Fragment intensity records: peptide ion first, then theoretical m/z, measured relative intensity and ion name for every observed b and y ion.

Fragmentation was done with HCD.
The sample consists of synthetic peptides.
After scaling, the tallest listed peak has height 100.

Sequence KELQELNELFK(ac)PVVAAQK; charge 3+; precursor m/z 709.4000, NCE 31
147.113	5	y1
258.145	4	b2
275.171	3	y2
346.208	5	y3
356.721	12	y7^2
417.246	12	y4
441.774	8	y8^2
492.753	7	b8^2
499.287	1	b4
516.314	15	y5
615.382	4	y6
628.330	6	b5
712.435	100	y7
741.414	8	b6
855.457	6	b7
882.541	12	y8
984.500	22	b8
1029.609	14	y9
1097.584	17	b9
1244.652	15	b10
1414.758	3	b11

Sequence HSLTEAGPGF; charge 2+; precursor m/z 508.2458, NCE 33
166.086	40	y1
223.108	9	y2
225.098	27	b2
320.160	100	y3
338.182	9	b3
348.669	4	b7^2
377.182	23	y4
439.230	8	b4
448.219	4	y5
568.273	27	b5
639.310	19	b6
678.309	50	y7
696.331	88	b7
850.405	25	b9

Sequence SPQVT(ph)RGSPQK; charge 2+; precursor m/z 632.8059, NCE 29
147.113	31	y1
185.092	15	b2
275.171	7	y2
313.151	17	b3
372.224	100	y3
412.219	13	b4
459.256	11	y4
516.278	13	y5
559.753	19	b10^2
589.290	43	y10^2
672.379	26	y6
806.356	10	b7
853.393	7	y7
893.388	49	b8
952.461	10	y8
1118.499	22	b10

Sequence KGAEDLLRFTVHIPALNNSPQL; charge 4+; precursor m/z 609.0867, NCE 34
132.102	41	y1
186.124	2	b2
260.160	11	y2
357.213	49	y3
442.253	2	b8^2
444.245	3	y4
456.586	20	b12^3
494.281	12	b13^3
501.230	4	b5
515.788	6	b9^2
526.631	6	b14^3
550.310	42	b15^3
566.311	5	b10^2
588.005	20	b16^3
607.344	5	y16^3
615.846	20	b11^2
626.019	57	b17^3
664.034	40	b18^3
684.375	100	b12^2
693.044	23	b19^3
725.395	3	b20^3
740.917	77	b13^2
789.444	4	b14^2
824.962	14	b15^2
881.504	9	b16^2
938.526	14	b17^2
995.547	5	b18^2
1030.568	6	b9
1039.063	4	b19^2
1131.616	1	b10
1230.684	3	b11

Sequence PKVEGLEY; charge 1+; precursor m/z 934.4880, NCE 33
226.155	100	b2
311.124	13	y2
325.223	73	b3
454.266	51	b4
511.287	19	b5
610.272	10	y5
624.372	78	b6
709.340	10	y6
753.414	72	b7
837.435	24	y7

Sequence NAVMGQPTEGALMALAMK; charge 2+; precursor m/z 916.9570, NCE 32
147.113	3	y1
186.087	43	b2
278.153	8	y2
285.156	100	b3
349.190	7	y3
416.196	12	b4
462.274	8	y4
473.218	6	b5
533.312	11	y5
601.276	6	b6
616.823	7	y12^2
664.352	13	y6
777.436	10	y7
905.495	19	y9
1034.537	7	y10
1135.585	7	y11
1232.638	86	y12
1360.696	3	y13
1417.718	16	y14
1548.758	16	y15

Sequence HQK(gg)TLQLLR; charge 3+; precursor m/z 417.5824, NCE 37
175.119	77	y1
266.125	51	b2
288.203	40	y2
305.159	3	b4^2
361.701	1	b5^2
401.287	85	y3
508.263	6	b3
529.346	100	y4
609.310	6	b4
642.430	28	y5
722.394	1	b5
743.477	11	y6

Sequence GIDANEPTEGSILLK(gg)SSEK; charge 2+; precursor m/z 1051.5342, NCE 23
286.140	4	b3
357.177	4	b4
450.219	23	y4
471.220	5	b5
600.262	32	b6
692.357	20	y5
751.907	14	y13^2
805.441	11	y6
816.428	7	y14^2
873.449	16	y15^2
908.968	30	y16^2
918.525	15	y7
927.405	7	b9
966.481	28	y17^2
1023.023	6	y18^2
1175.663	18	y10
1304.706	6	y11
1410.711	8	b14
1502.806	100	y13
1631.849	12	y14
1652.849	7	b15

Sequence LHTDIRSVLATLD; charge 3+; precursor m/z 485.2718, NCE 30
134.045	87	y1
247.129	34	y2
251.150	92	b2
348.177	1	y3
352.198	8	b3
368.709	1	b6^2
412.225	4	b7^2
461.759	45	b8^2
467.225	12	b4
518.301	68	b9^2
553.819	100	b10^2
604.343	73	b11^2
660.885	5	b12^2
922.510	9	b8
1035.595	5	b9
1106.632	14	b10
1207.679	9	b11

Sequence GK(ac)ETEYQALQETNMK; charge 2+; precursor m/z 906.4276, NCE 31
147.113	4	y1
228.134	100	b2
278.153	9	y2
357.177	38	b3
392.196	22	y3
458.225	7	b4
475.217	2	b8^2
493.244	38	y4
587.267	11	b5
622.286	35	y5
750.345	46	y6
863.429	39	y7
934.466	65	y8
949.426	4	b8
1062.510	38	b9
1190.569	4	b10
1225.588	52	y10
1354.631	27	y11
1455.678	33	y12
1584.721	20	y13

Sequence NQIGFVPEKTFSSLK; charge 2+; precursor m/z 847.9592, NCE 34
147.113	31	y1
243.109	100	b2
260.197	8	y2
347.229	3	y3
356.193	18	b3
413.214	6	b4
434.261	7	y4
518.787	4	y9^2
560.283	4	b5
581.329	9	y5
659.351	3	b6
682.377	15	y6
726.909	3	y13^2
810.472	10	y7
939.515	4	y8
1036.567	64	y9
1135.636	11	y10
1282.704	5	y11
1339.726	20	y12
1452.810	7	y13

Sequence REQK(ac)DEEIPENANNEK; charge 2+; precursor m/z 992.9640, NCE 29
147.113	4	y1
276.155	6	y2
286.151	1	b2
390.198	9	y3
504.241	10	y4
575.278	7	y5
584.315	1	b4
689.321	9	y6
699.342	19	b5
741.347	4	b12^2
828.385	6	b6
855.390	2	b14^2
915.417	58	y8
957.427	38	b7
1028.501	6	y9
1070.511	100	b8
1167.564	1	b9
1286.586	6	y11
1296.607	13	b10
1410.650	7	b11
1481.687	8	b12
1595.730	5	b13

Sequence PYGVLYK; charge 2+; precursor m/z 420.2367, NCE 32
147.113	84	y1
261.123	21	b2
310.176	100	y2
318.145	39	b3
417.213	39	b4
423.260	43	y3
522.329	7	y4
530.297	16	b5
579.350	59	y5
742.413	85	y6